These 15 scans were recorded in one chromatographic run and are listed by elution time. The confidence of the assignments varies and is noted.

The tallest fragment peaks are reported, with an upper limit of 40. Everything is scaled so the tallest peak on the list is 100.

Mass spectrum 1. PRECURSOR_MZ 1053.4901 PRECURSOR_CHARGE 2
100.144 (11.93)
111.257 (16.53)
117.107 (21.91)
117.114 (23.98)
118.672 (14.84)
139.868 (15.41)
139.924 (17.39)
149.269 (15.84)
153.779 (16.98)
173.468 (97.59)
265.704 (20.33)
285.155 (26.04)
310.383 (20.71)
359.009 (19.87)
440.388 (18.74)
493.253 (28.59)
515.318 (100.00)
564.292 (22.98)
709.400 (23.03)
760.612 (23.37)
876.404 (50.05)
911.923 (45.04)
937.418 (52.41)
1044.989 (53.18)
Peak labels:
y5: 515.32
b3 +NAV: 285.16
b5 +AH: 493.25
b6 +A: 564.29
b9 +DEE: 937.42
parent-NH3 2+: 1044.99
Candidates, best first:
1. NAVAHADEEETSEAHPLASK [90%]

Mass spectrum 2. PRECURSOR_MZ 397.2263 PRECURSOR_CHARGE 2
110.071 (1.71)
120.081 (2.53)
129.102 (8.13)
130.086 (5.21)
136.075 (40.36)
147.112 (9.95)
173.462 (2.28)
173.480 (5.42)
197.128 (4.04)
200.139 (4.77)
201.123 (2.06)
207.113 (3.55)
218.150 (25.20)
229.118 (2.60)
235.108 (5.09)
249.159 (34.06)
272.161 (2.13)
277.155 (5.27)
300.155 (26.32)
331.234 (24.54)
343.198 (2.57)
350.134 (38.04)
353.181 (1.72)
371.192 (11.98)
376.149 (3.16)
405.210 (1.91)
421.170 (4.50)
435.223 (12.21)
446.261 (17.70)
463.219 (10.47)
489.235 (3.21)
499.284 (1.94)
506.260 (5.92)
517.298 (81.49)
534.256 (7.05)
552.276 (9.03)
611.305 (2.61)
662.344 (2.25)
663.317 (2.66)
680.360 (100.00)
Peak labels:
y1 +K: 147.11
y2 +A: 218.15
y3 +L: 331.23
y4 +D: 446.26
y5 +A: 517.30
y6 +Y: 680.36
b2 +IY: 277.16
b4 +AD: 463.22
y1-H2O: 129.10
y1-NH3: 130.09
y2-H2O: 200.14
y2-NH3: 201.12
y5-H2O: 499.28
y6-H2O: 662.34
a2: 249.16
a4: 435.22
int YA-CO: 207.11
int DL: 229.12
int YA: 235.11
int ADL: 300.16
int YAD: 350.13
int ADLA: 371.19
Imm-Y: 136.08
Candidates, best first:
1. IYADLAK [99%]

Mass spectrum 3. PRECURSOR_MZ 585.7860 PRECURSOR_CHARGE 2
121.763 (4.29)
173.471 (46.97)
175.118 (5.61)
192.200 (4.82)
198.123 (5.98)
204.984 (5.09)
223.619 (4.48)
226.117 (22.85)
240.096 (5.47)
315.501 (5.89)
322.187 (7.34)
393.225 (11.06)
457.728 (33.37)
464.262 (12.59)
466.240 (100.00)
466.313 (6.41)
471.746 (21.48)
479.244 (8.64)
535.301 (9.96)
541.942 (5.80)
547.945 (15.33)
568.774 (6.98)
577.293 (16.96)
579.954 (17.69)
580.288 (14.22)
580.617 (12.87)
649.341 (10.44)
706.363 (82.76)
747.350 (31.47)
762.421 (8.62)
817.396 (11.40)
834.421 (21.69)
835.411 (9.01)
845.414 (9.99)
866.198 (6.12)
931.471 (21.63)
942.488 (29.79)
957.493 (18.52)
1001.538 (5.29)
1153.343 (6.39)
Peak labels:
y1 +R: 175.12
y2 +F: 322.19
y3 +A: 393.23
y4 +A: 464.26
y5 +A: 535.30
y6 +N: 649.34
y7 +G: 706.36
y8 +Q: 834.42
y9 +P: 931.47
y9 2+: 466.24
b2 +(pyro)-QQ: 240.10
y8-NH3: 817.40
y9-NH3 2+: 457.73
int QP-CO: 198.12
int QP: 226.12
Candidates, best first:
1. (pyro)-QQPQGNAAAFR [99%]

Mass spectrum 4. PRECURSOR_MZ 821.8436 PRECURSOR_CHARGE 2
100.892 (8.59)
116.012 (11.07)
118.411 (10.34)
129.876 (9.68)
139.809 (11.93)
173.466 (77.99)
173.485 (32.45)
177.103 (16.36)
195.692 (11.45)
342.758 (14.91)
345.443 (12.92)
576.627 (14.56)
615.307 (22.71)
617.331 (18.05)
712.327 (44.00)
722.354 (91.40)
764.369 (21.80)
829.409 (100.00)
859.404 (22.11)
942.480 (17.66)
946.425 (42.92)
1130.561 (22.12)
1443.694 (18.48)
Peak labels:
y7: 712.33
y8 +F: 859.40
y9 +S: 946.43
a2: 177.10
Candidates, best first:
1. GFGSSNM(ox)SFGSGSNYK [60%]

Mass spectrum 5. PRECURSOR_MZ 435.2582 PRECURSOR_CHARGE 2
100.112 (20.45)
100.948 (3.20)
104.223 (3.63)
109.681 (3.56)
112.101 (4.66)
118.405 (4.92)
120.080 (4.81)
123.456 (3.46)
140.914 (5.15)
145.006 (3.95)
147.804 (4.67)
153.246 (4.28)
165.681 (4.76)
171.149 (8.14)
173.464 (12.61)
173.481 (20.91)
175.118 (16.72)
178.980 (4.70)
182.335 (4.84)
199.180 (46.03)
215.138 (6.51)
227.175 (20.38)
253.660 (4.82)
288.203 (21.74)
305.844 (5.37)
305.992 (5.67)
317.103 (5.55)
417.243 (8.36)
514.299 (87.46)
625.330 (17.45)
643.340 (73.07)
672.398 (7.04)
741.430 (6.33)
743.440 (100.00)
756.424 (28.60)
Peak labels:
y1 +R: 175.12
y2 +L: 288.20
y3 +E: 417.24
y4 +P: 514.30
y5 +E: 643.34
y6 +L: 756.42
b2 +LL: 227.18
y5-H2O: 625.33
a2: 199.18
Candidates, best first:
1. LLEPELR [99%]

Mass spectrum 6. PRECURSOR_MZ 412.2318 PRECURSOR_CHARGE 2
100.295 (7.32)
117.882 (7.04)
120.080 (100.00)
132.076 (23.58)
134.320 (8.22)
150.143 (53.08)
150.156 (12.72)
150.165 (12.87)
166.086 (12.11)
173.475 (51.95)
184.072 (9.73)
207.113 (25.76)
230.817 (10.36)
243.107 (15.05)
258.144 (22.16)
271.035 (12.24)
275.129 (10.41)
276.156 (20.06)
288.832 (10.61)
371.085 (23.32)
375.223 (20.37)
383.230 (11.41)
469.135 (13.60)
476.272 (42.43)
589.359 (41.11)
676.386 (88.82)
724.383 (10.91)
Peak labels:
y2 +EK: 276.16
y3 +V: 375.22
y4 +T: 476.27
y5 +L: 589.36
y6 +S: 676.39
y2-H2O: 258.14
a2: 207.11
Imm-F: 120.08
Candidates, best first:
1. FSLTVEK [99%]

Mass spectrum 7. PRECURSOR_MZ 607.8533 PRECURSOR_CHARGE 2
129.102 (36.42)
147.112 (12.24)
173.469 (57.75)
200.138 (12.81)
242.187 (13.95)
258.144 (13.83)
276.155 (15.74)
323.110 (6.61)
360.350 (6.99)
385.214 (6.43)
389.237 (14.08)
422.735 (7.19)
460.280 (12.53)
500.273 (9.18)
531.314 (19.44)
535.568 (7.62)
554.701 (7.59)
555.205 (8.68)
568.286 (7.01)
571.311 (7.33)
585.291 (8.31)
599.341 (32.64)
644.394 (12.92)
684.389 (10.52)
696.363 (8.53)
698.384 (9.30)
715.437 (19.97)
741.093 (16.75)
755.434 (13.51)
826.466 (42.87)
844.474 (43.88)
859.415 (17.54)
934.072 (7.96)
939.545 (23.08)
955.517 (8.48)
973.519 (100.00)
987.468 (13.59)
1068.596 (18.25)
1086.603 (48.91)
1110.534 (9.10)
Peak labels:
y1 +K: 147.11
y2 +E: 276.16
y3 +I: 389.24
y4 +A: 460.28
y5 +A: 531.31
y6 +I: 644.39
y7 +A: 715.44
y8 +E: 844.47
y8 2+: 422.74
y9 +E: 973.52
y10 +L: 1086.60
b2 +KL: 242.19
b4 +EE: 500.27
b5 +A: 571.31
b6 +I: 684.39
b7 +A: 755.43
b8 +A: 826.47
b9 +I: 939.55
b10 +E: 1068.60
y1-H2O: 129.10
y2-H2O: 258.14
y9-H2O: 955.52
parent-NH3 2+: 599.34
Candidates, best first:
1. KLEEAIAAIEK [99%]

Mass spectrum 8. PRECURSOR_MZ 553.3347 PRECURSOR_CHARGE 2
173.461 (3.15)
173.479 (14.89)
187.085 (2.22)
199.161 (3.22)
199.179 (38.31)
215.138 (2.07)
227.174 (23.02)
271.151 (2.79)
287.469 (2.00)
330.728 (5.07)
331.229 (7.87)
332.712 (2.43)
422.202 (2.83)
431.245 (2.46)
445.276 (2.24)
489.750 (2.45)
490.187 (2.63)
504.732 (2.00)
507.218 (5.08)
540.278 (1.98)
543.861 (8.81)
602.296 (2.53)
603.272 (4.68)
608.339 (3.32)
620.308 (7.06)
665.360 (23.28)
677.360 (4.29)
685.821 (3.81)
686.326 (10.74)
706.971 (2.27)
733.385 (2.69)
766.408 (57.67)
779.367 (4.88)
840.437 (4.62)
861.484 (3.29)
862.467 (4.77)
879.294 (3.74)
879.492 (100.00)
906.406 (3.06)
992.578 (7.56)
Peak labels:
y4: 445.28
y5 +Y: 608.34
y6 +G: 665.36
y7 +T: 766.41
y8 +I: 879.49
y9 +I: 992.58
b2 +II: 227.17
y8-H2O: 861.48
y8-NH3: 862.47
y8-H2O 2+: 431.25
a2: 199.18
int IT: 215.14
Candidates, best first:
1. IIITGYNALK [99%]

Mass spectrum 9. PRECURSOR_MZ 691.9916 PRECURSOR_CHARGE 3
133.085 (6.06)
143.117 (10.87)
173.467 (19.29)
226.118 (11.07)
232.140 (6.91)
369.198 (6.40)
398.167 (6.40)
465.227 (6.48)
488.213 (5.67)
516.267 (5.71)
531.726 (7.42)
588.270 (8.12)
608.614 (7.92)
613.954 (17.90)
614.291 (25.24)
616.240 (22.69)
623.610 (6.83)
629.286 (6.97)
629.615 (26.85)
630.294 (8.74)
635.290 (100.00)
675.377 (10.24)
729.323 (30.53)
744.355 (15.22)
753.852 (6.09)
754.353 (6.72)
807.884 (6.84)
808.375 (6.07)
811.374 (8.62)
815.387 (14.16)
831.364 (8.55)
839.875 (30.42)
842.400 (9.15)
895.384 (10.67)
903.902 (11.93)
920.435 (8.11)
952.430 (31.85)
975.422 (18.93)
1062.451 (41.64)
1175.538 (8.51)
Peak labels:
y2 +GR: 232.14
y3 +H: 369.20
y4 +F: 516.27
y6 +NN: 744.36
y7 +A: 815.39
y8 +C(cam): 975.42
y8 2+: 488.21
y9 +S: 1062.45
y9 2+: 531.73
y10 +L: 1175.54
y10 2+: 588.27
y13 2+ +AM(ox)I: 753.85
y14 2+ +D: 811.37
y15 2+ +G: 839.88
y16 2+ +Q: 903.90
y17 2+ +P: 952.43
y17 3+: 635.29
y15-NH3 2+: 831.36
y16-NH3 2+: 895.38
y17-CH4SO 2+: 920.44
a2: 143.12
int PQ: 226.12
int PQGD: 398.17
int PQGDAM(ox): 616.24
y13 2+ isotope: 754.35
Candidates, best first:
1. GIPQGDAM(ox)ILSC(cam)ANNFHGR [99%]

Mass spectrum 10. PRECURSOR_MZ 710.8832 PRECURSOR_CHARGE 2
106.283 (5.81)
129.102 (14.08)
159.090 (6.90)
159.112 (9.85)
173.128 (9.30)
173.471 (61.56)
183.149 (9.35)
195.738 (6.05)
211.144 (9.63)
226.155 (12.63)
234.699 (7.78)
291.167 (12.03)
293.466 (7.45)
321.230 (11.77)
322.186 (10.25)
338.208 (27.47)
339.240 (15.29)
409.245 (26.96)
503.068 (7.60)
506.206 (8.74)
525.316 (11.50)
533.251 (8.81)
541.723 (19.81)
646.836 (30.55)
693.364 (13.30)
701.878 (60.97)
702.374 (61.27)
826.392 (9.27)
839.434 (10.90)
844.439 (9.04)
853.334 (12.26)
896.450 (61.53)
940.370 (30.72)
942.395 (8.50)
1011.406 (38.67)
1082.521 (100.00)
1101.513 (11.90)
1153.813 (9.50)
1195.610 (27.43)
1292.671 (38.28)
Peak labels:
y2 +FR: 322.19
y7: 839.43
y8 +G: 896.45
y9 +W: 1082.52
y10 +I: 1195.61
y11 +P: 1292.67
y11 2+: 646.84
b2 +KP: 226.16
b3 +I: 339.24
b4 +W: 525.32
y9-NH3 2+: 533.25
b3-H2O: 321.23
parent-H2O 2+: 701.88
parent-NH3 2+: 702.37
int PI-CO: 183.15
int PI: 211.14
Imm-W: 159.09
Candidates, best first:
1. KPIWGTSVETFR [99%]

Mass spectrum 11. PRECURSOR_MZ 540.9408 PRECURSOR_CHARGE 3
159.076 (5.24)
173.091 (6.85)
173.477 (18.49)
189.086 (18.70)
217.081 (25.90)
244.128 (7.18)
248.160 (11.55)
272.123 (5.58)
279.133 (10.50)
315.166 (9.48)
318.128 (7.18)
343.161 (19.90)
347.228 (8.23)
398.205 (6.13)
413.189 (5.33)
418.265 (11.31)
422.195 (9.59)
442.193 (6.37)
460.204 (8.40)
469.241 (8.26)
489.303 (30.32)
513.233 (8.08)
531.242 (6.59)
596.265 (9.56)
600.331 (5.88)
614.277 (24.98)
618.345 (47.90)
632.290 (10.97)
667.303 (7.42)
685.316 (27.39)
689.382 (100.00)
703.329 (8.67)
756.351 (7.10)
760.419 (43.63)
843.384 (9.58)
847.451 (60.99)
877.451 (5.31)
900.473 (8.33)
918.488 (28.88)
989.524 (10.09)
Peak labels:
y2 +TK: 248.16
y3 +V: 347.23
y4 +A: 418.27
y5 +A: 489.30
y6 +E: 618.35
y7 +A: 689.38
y8 +A: 760.42
y9 +S: 847.45
y10 +A: 918.49
y11 +A: 989.52
b2 +SE: 217.08
b3 +T: 318.13
b5 +AA: 460.20
b6 +A: 531.24
b7 +T: 632.29
b8 +A: 703.33
y6-H2O: 600.33
y10-H2O: 900.47
b5-H2O: 442.19
b6-H2O: 513.23
b7-H2O: 614.28
b8-H2O: 685.32
b9-H2O: 756.35
b10-H2O: 843.38
a2: 189.09
int AS: 159.08
int TA: 173.09
int TAA: 244.13
int AAE: 272.12
int TAAA: 315.17
int AAEA: 343.16
Candidates, best first:
1. SETAAATAASAAEAAVTK [99%]

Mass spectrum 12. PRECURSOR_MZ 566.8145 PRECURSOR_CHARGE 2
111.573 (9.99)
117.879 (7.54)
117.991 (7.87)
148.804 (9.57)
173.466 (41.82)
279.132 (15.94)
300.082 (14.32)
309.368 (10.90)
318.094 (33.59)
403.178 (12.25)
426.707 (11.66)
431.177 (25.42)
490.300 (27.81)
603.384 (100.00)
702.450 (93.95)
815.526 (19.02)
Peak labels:
y4: 490.30
y5 +L: 603.38
y6 +V: 702.45
y7 +L: 815.53
b3 +DSD: 318.09
b4 +L: 431.18
b3-H2O: 300.08
Candidates, best first:
1. DSDLVLTTLR [90%]

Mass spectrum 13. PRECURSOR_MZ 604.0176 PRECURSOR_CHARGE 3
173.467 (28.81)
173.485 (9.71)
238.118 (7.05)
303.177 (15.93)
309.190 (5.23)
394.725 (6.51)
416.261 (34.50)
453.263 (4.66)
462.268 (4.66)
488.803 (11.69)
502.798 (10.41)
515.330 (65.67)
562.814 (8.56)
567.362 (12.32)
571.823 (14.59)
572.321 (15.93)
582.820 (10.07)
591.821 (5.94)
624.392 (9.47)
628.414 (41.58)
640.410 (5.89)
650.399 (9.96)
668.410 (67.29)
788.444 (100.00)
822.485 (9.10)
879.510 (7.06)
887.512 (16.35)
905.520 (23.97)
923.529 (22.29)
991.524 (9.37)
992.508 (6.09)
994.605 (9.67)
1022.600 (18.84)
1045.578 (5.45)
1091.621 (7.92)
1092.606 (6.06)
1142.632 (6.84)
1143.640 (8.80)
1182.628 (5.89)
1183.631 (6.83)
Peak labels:
y3 +AGR: 303.18
y4 +L: 416.26
y5 +V: 515.33
y6 +I: 628.41
y7 +C(cam): 788.44
y7 2+: 394.73
y8 +V: 887.51
y10 +GT: 1045.58
y11 +P: 1142.63
y11 2+: 571.82
b5: 567.36
b6 +T: 668.41
b8 +PG: 822.49
b9 +T: 923.53
b9 2+: 462.27
b10 +V: 1022.60
b11 +C(cam): 1182.63
b11 2+: 591.82
y11-H2O 2+: 562.81
b6-H2O: 650.40
b9-H2O: 905.52
b9-H2O 2+: 453.26
b10-H2O 2+: 502.80
b11-H2O 2+: 582.82
a6: 640.41
a10: 994.61
y11 2+ isotope: 572.32
y11 isotope: 1143.64
b11 isotope: 1183.63
Candidates, best first:
1. LRPSLTPGTVC(cam)IVLAGR [99%]

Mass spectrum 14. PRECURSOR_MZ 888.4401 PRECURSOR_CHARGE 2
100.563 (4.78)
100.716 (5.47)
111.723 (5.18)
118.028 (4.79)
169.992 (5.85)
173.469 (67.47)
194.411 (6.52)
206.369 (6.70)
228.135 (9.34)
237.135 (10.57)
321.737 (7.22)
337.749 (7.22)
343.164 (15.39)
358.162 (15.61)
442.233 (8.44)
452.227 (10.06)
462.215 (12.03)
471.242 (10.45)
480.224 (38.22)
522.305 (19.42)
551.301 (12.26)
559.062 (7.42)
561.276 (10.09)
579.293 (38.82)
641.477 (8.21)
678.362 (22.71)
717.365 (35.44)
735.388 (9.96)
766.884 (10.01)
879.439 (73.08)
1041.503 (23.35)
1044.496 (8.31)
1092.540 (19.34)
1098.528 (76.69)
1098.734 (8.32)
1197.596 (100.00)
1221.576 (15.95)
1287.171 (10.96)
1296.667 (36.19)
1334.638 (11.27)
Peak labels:
y4: 522.31
y9: 1041.50
y10 +G: 1098.53
y11 +V: 1197.60
y12 +V: 1296.67
y13 2+ +H: 717.37
b3 +ENV: 343.16
b4 +H: 480.22
b5 +V: 579.29
b6 +V: 678.36
b7 +G: 735.39
b4-H2O: 462.22
b5-H2O: 561.28
b9-H2O 2+: 452.23
a5: 551.30
parent-H2O 2+: 879.44
int VH: 237.14
Candidates, best first:
1. ENVHVVGGEFADSFLR [90%]

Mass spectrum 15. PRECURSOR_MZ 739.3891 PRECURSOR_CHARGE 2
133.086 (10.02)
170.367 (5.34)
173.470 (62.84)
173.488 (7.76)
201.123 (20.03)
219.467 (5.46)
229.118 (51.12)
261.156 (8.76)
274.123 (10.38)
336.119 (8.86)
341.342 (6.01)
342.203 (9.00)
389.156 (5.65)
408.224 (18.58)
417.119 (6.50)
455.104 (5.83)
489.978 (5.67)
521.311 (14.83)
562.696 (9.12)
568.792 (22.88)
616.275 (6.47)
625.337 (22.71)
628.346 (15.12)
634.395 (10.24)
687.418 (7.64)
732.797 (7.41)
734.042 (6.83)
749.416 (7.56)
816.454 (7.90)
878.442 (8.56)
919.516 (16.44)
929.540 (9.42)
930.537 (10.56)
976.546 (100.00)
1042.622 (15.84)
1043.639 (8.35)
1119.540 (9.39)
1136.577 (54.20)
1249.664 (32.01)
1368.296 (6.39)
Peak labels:
y2 +NK: 261.16
y3 +F: 408.22
y4 +L: 521.31
y5 +L: 634.40
y6 +D: 749.42
y8 +GL: 919.52
y9 +G: 976.55
y10 +C(cam): 1136.58
y10 2+: 568.79
y11 +L: 1249.66
y11 2+: 625.34
b2 +VE: 229.12
b3 +L: 342.20
b6 +C(cam)GG: 616.28
y10-NH3: 1119.54
a2: 201.12
int LC(cam): 274.12
Candidates, best first:
1. VELC(cam)GGLDLLFNK [99%]

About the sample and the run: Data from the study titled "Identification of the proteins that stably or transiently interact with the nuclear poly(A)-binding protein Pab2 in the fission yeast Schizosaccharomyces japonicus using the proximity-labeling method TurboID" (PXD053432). Source organism: Schizosaccharomyces japonicus. Sample details: material: vegetative cells; genotype: Pab2-TurboID fusion; treatment: bait: Pab2-TurboID proximity labeling; extract: streptavidin enrichment of biotinylated proteins. Cleaved with trypsin. Tandem mass spectra were obtained on Orbitrap Fusion by means of HCD fragmentation.